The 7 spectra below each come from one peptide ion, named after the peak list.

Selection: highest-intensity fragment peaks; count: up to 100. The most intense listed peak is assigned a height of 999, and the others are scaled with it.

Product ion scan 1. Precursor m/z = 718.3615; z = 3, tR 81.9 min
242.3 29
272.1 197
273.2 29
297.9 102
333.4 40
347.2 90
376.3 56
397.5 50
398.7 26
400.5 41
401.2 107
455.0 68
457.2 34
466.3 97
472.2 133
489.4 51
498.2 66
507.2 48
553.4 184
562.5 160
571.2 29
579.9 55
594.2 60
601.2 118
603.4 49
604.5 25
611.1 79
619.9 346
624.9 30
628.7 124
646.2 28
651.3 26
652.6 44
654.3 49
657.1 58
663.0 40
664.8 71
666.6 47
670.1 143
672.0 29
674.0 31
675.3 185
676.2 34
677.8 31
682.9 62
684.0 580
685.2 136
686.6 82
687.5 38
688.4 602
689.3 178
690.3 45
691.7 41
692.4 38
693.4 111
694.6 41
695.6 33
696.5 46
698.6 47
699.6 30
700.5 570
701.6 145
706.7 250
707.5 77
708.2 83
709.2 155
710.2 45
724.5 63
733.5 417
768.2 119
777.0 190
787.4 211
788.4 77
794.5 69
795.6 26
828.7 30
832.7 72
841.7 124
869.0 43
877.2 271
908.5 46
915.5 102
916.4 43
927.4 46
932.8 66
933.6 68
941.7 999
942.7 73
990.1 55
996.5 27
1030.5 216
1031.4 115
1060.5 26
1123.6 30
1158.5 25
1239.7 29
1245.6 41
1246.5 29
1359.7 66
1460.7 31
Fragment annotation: 272.1 [y2], 297.9 [b3(2+)], 347.2 [b4(2+)], 401.2 [y3], 466.3 [b2], 472.2 [y4], 553.4 [b8-18(2+)], 562.5 [b8(2+)], 579.9 [y10(2+)], 601.2 [y5], 619.9 [b9(2+)], 684.0 [b10(2+)], 688.4 [y6], 689.3 [y6+i], 693.4 [b4], 694.6 [b4+i], 733.5 [b11(2+)], 777.0 [b12(2+)], 787.4 [y7], 788.4 [y7+i], 794.5 [b5], 795.6 [b5+i], 841.7 [b13(2+)], 877.2 [b14(2+)], 908.5 [b6], 915.5 [y8], 916.4 [y8+i], 941.7 [b15(2+)], 990.1 [b16(2+)], 1030.5 [y9], 1031.4 [y9+i], 1123.6 [b8], 1158.5 [y10], 1245.6 [y11], 1246.5 [y11+i], 1359.7 [y12], 1460.7 [y13]
Candidates, best first: {"(tmt)-VHQVTNSQDQVSEAEPR": "99%"}
Elemental formula: C86[13C]4H146N27[15N]O33 | Monoisotopic mass: 2152.0712 Da | Precursor mass error: -3.9 ppm | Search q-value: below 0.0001

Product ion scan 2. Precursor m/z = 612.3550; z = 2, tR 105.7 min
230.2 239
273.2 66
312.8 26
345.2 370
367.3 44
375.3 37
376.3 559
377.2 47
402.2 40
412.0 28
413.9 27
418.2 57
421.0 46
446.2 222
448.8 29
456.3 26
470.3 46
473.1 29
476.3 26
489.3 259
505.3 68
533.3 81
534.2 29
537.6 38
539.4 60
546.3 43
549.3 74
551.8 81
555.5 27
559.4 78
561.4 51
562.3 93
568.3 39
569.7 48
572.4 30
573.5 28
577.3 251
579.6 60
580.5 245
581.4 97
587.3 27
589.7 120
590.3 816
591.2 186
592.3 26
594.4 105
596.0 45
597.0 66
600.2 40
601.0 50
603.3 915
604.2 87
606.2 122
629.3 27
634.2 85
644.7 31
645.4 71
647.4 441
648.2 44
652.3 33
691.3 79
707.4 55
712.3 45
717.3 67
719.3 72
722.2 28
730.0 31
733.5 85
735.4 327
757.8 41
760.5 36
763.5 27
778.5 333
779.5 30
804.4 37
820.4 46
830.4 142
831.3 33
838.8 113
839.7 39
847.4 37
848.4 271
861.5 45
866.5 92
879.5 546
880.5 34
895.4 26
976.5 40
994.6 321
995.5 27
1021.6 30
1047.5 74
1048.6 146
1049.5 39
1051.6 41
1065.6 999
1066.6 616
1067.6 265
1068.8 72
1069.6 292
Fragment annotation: 345.2 [b1], 376.3 [y1], 377.2 [y1+i], 418.2 [a2], 446.2 [b2], 489.3 [y2], 549.3 [a3], 572.4 [y3-18], 577.3 [b3], 590.3 [y3], 591.2 [y3+i], 603.3 [precursor-18(2+)], 634.2 [b4], 647.4 [y4], 648.2 [y4+i], 717.3 [b5-18], 735.4 [b5], 760.5 [y5-18], 778.5 [y5], 779.5 [y5+i], 830.4 [b6-18], 831.3 [b6-18+i], 848.4 [b6], 861.5 [y6-18], 879.5 [y6], 880.5 [y6+i]
Candidates, best first: {"(tmt)-DTMGTIK(tmt)": "99%"}
Elemental formula: C47[13C]8H96N10[15N]2O16S | Monoisotopic mass: 1222.6997 Da | Precursor mass error: -3.5 ppm | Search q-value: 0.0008

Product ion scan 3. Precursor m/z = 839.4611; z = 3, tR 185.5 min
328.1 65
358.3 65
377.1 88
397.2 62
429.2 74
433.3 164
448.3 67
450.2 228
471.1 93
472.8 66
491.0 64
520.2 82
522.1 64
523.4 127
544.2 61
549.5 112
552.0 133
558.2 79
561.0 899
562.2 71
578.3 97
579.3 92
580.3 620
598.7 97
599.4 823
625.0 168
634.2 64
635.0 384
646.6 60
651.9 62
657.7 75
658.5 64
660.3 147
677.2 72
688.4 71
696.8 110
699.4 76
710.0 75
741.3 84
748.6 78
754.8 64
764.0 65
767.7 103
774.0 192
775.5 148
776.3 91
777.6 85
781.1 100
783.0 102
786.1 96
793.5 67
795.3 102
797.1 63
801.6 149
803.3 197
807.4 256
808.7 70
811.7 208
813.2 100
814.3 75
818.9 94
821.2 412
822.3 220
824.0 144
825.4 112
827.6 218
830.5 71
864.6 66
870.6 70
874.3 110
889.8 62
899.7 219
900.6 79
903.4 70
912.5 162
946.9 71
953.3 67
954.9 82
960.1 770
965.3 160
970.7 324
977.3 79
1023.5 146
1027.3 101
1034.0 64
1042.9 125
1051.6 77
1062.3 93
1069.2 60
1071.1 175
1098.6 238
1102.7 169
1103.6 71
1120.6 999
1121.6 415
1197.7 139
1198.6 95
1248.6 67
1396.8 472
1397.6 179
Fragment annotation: 433.3 [y2], 471.1 [b4], 561.0 [y9(2+)], 580.3 [y3], 599.4 [b9(2+)], 625.0 [y10(2+)], 635.0 [b10(2+)], 660.3 [y11(2+)], 710.0 [y12(2+)], 774.0 [y13(2+)], 912.5 [b16(2+)], 960.1 [b17-18(2+)], 970.7 [b7], 1023.5 [y8 or y16(2+)], 1042.9 [b18(2+)], 1071.1 [b19(2+) or y17-18(2+)], 1098.6 [b8], 1120.6 [y9], 1121.6 [y9+i], 1197.7 [b9], 1198.6 [b9+i], 1248.6 [y10], 1396.8 [b11], 1397.6 [b11+i]
Candidates, best first: {"(ac)-ADEIAK(tmt)AQVAQPGGDTIFGK(tmt)": "99%"}
Elemental formula: C106[13C]8H184N26[15N]2O35 | Monoisotopic mass: 2515.3688 Da | Precursor mass error: -2.9 ppm | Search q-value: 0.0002

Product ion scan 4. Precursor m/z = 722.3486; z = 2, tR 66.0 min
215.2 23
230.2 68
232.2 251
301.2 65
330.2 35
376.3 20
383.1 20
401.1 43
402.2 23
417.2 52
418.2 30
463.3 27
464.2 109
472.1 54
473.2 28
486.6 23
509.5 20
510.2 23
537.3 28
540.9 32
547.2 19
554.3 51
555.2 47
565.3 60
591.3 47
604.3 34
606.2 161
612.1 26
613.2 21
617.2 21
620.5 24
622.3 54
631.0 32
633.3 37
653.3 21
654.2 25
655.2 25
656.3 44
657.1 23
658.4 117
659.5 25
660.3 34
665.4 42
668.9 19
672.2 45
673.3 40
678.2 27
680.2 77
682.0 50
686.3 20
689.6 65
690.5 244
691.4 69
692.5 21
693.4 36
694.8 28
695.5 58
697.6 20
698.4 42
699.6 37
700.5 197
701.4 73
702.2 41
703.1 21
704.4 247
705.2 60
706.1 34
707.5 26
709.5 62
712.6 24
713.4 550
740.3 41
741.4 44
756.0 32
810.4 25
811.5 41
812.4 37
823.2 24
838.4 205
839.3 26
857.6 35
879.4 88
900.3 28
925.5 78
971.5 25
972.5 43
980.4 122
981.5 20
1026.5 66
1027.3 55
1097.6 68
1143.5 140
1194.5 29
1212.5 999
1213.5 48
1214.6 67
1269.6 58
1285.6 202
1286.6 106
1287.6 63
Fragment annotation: 232.2 [y2], 301.2 [b1], 401.1 [y4-17], 418.2 [y4], 464.2 [b2], 537.3 [a3], 565.3 [b3], 604.3 [b4-18], 606.2 [y6], 622.3 [b4], 709.5 [b5], 713.4 [precursor-18(2+)], 810.4 [a6], 838.4 [b6], 839.3 [b6+i], 879.4 [y9], 925.5 [b7], 980.4 [y10], 981.5 [y10+i], 1026.5 [b8], 1027.3 [b8+i], 1097.6 [b9], 1143.5 [y11], 1194.5 [b10-18], 1212.5 [b10], 1213.5 [b10+i], 1269.6 [b11]
Candidates, best first: {"(tmt)-AYTGSESTADGR": "99%"}
Elemental formula: C56[13C]4H95N16[15N]O24 | Monoisotopic mass: 1442.6840 Da | Precursor mass error: -1.0 ppm | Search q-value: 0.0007

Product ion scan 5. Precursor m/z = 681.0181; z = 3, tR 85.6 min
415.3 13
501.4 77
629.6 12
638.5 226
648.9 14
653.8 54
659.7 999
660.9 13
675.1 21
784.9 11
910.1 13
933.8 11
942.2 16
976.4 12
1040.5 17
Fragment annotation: 501.4 [b5(2+)], 659.7 [y6], 660.9 [y6+i], 675.1 [precursor-18(3+)], 1040.5 [y9]
Candidates, best first: {"(tmt)-LK(tmt)EGDSM(ox)M(ox)GEQVAR": "90%"}
Elemental formula: C78[13C]8H147N21[15N]2O29S2 | Monoisotopic mass: 2040.0386 Da | Precursor mass error: -3.0 ppm | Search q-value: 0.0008

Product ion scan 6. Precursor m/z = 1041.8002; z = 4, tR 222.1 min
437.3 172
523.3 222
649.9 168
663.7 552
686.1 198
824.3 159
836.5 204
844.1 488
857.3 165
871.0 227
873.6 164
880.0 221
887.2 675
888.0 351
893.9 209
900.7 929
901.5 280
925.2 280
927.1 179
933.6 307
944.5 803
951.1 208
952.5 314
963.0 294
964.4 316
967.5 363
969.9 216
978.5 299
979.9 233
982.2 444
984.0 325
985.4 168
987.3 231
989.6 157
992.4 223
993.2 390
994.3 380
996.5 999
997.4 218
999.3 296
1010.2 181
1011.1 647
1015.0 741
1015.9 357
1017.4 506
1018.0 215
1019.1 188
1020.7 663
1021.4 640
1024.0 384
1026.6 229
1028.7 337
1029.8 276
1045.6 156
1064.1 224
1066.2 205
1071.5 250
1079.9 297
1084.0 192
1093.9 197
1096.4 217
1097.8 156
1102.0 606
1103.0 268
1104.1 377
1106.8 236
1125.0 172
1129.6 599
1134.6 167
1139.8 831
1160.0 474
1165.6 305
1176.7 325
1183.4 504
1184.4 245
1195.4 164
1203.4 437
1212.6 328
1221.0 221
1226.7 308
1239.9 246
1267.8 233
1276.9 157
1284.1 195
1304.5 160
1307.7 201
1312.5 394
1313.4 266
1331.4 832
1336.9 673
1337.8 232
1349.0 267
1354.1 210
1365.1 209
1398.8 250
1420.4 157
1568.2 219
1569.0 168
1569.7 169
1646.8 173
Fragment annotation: 437.3 [y5(2+)], 523.3 [y7(2+)], 663.7 [b10(2+)], 686.1 [y10(2+)], 844.1 [b14(2+)], 873.6 [y5], 900.7 [b15(2+) or y13(2+)], 982.2 [b16(2+)], 1017.4 [b17(2+)], 1045.6 [y7], 1066.2 [y16(2+)], 1093.9 [y27(3+)], 1102.0 [y17(2+)], 1139.8 [b19(2+)], 1183.4 [y18(2+) or b20(2+)], 1212.6 [b9], 1239.9 [y19(2+)], 1420.4 [y23(2+)], 1646.8 [b28(2+)]
Candidates, best first: {"(tmt)-AANFRPNIVISGC(cam)GIYAEDSWNEVLIGDVELK(tmt)R": "90%"}
Elemental formula: C180[13C]8H297N47[15N]2O55S | Monoisotopic mass: 4163.1879 Da | Precursor mass error: -3.9 ppm | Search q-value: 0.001

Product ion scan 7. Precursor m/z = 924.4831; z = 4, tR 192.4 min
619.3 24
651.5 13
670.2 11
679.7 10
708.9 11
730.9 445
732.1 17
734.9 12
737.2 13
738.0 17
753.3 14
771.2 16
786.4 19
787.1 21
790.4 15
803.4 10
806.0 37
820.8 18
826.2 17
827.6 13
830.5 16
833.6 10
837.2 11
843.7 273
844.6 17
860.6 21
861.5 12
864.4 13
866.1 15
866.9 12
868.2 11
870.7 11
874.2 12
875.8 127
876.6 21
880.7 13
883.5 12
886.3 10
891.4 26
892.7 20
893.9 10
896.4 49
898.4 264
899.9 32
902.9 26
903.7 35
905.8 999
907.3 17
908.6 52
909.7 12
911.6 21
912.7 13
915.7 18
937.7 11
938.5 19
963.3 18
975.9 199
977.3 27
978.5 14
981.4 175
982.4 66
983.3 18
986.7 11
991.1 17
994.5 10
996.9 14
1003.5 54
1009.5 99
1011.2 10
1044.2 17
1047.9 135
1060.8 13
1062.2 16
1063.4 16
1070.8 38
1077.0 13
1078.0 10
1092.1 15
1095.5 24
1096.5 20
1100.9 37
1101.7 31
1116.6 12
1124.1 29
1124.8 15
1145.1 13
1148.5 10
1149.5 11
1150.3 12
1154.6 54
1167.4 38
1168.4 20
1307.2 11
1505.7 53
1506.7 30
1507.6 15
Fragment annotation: 730.9 [b13(3+)], 787.1 [b10(2+)], 843.7 [b16(3+)], 860.6 [b11(2+)], 905.8 [b17(3+)], 975.9 [b19(3+) or y22(3+)], 981.4 [y8], 982.4 [y8+i], 1009.5 [b20(3+)], 1047.9 [b21(3+)], 1167.4 [y9], 1168.4 [y9+i], 1505.7 [y12], 1506.7 [y12+i]
Candidates, best first: {"(tmt)-ALK(tmt)YETHGDVFIK(tmt)PQLWPLTDC(cam)C(cam)ES": "99%"}
Elemental formula: C159[13C]12H263N36[15N]3O47S2 | Monoisotopic mass: 3693.9144 Da | Precursor mass error: -3.0 ppm | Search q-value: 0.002

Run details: Sample origin: Rattus norvegicus. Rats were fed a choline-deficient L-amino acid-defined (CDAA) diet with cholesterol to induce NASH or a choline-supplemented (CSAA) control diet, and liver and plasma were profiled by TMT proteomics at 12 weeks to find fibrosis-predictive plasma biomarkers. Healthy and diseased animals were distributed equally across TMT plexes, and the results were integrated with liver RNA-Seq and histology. Experimental condition: strain: Han Wistar (RjHan:WI); time: 12 weeks on diet; diet: CDAA and CSAA animals mixed in one TMT plex. The enzyme used for digestion was trypsin. Mass spectrometer Orbitrap Fusion Lumos, fragmentation CID. Fragment m/z values are accurate only to about 0.5.